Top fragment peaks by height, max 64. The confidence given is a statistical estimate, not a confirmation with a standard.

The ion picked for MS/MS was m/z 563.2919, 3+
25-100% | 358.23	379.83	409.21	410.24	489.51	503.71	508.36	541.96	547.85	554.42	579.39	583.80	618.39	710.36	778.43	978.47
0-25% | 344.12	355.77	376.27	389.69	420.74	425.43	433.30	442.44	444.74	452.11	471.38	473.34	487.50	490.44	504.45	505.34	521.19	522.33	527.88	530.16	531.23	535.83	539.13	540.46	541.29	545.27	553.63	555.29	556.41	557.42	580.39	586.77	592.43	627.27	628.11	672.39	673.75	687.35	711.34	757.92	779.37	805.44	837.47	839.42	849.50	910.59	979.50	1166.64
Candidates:
* (tmt)-GLAFC(cam)AEMGLPHR: secure
Precursor mass error: +0.1 ppm
Intensity explained: 48%
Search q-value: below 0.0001
Order not shown by the fragments: G1-A3, P11-R13
Annotation: 355.77 [y6(2+)]; 409.21 [y3]; 410.24 [y3 13C]; 425.43 [b6(2+)]; 471.38 [b3]; 489.51 [b7(2+)]; 505.34 [y4-17]; 522.33 [y4]; 535.83 [y9(2+)]; 557.42 [p-18(3+)]; 579.39 [y5]; 580.39 [y5 13C]; 583.80 [b9(2+)]; 618.39 [b4]; 710.36 [y6]; 711.34 [y6 13C]; 778.43 [b5]; 779.37 [b5 13C]; 839.42 [y7]; 849.50 [b6]; 910.59 [y8]; 978.47 [b7]; 979.50 [b7 13C]; 1166.64 [b9]

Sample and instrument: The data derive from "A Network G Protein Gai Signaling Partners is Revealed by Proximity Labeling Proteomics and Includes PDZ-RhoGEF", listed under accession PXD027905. Source organism: Homo sapiens. Proteolysis: trypsin. Fragmentation by CID; spectra measured on Orbitrap Fusion. Low-resolution MS/MS; allow 0.5 m/z on fragment masses.